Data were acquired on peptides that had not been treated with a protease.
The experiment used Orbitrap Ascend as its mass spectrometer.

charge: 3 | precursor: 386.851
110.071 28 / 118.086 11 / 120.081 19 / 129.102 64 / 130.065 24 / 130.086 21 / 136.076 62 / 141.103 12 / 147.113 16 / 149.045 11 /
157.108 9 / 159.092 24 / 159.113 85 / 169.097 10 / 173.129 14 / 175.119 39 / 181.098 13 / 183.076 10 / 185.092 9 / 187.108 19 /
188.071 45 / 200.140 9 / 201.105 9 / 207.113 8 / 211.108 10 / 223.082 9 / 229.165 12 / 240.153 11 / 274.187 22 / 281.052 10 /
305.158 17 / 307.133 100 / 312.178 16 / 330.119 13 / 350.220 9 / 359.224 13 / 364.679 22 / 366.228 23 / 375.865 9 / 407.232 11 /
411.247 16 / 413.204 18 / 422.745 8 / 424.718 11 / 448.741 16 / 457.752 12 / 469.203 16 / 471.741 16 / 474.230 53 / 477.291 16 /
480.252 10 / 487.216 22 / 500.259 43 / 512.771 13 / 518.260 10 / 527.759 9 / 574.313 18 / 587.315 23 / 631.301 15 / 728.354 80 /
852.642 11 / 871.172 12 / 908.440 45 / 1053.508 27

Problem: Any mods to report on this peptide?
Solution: Yes. The peptide carries the following: oxidation on M3.

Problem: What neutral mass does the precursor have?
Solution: M = (m/z − 1.00728) × 3 = 1157.531 Da.

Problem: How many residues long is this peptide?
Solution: Its length is 10 residues.

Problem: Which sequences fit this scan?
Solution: SVM(+15.99)PPMSTHR, 99%

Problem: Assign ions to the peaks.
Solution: 110.071: imm. H, 157.108: y1-18, 159.113: a2, 169.097: b2-18, 175.119: y1, 187.108: b2, 207.113: y3^2, 312.178: y2, 364.679: y6^2, 413.204: y7^2, 500.259: y4, 631.301: y5, 728.354: y6, 908.440: y8-64, 1053.508: y9-18